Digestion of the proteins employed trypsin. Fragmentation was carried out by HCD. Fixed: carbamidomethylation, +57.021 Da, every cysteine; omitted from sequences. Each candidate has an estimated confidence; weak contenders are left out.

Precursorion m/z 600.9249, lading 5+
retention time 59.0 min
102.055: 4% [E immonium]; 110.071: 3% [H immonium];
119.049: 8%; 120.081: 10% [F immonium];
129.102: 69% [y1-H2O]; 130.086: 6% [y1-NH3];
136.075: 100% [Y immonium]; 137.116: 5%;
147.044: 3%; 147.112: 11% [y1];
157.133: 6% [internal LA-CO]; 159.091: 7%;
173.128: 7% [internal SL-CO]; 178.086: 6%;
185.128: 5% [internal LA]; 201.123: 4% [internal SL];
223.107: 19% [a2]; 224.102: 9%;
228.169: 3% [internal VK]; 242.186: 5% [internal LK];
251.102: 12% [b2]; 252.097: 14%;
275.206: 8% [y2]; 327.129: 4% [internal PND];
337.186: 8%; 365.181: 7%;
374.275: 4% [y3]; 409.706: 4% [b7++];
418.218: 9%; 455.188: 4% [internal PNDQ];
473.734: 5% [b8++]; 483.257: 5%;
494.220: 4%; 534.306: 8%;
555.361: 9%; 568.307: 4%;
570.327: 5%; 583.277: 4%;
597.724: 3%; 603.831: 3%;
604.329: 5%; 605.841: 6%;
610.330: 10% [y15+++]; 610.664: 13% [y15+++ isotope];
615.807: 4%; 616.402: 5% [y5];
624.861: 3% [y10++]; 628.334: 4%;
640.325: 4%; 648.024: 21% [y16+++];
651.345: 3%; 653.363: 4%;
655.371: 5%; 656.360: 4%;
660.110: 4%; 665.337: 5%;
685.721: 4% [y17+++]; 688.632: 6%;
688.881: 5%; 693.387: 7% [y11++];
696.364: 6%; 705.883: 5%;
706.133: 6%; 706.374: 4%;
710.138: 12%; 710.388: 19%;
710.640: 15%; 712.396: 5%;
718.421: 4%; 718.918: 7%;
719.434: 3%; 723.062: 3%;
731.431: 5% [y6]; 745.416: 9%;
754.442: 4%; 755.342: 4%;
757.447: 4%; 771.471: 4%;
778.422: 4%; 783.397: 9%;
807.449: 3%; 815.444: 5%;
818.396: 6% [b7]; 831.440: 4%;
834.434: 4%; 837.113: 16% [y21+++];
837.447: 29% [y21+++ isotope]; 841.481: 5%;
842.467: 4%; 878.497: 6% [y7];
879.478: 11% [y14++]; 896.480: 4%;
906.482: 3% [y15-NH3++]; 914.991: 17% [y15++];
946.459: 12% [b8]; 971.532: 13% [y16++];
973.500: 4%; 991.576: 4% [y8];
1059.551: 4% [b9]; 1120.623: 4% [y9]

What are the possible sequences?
{"YSLKPNDQILAEDKHKELFDELVKK": "99%"}

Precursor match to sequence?
We calculate m/z 600.9266, so the error is -2.9 ppm.

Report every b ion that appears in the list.
b2, b7, b8 and b9.

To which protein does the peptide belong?
Adenosine kinase (ADK, P55263), residues 48 to 72.